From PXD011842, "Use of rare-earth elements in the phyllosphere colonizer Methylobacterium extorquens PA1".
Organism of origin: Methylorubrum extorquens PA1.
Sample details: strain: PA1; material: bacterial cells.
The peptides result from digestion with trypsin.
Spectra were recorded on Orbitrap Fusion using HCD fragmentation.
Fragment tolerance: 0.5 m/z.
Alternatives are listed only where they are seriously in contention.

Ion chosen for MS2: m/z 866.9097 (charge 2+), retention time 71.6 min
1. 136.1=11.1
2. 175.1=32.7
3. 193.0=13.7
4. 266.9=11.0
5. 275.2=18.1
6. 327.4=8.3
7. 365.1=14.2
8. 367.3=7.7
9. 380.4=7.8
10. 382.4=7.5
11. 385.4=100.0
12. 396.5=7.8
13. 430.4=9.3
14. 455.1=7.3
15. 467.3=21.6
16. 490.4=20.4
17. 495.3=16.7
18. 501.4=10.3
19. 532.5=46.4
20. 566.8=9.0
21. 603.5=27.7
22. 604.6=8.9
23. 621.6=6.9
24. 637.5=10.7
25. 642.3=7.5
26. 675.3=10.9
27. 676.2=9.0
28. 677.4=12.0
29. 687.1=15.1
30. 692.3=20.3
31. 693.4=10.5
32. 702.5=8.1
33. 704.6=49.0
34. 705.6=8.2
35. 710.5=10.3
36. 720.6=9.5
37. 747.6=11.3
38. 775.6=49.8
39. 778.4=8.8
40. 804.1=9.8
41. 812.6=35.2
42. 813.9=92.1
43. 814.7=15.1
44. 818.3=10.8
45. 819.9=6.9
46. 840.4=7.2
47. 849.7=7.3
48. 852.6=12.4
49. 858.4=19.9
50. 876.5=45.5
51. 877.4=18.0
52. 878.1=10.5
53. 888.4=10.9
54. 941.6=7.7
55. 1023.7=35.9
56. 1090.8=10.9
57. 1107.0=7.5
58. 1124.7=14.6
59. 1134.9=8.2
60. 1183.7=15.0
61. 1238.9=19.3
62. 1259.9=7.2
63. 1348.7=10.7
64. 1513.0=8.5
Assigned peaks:
y3: 385.4
y7: 775.6
y6: 704.6
y4: 532.5
y8: 876.5
y9: 1023.7
y1: 175.1
y5: 603.5
a5: 467.3
b7-H2O: 692.3
y11: 1238.9
y8 13C: 877.4
b5: 495.3
b12-H2O: 1183.7
y10: 1124.7
a2: 193.0
immonium Y: 136.1
b13: 1348.7
b7: 710.5
y5 13C: 604.6
y14: 1513.0
y6 13C: 705.6
b9-NH3: 941.6
y3-H2O: 367.3
y10-H2O: 1107.0
b8-NH3: 840.4
Proposed sequence: GYGGC[+57.0215]NTFTATAFPLR, probability 99%
Matched intensity: 55%; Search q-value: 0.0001; Measured neutral mass: 1731.805 Da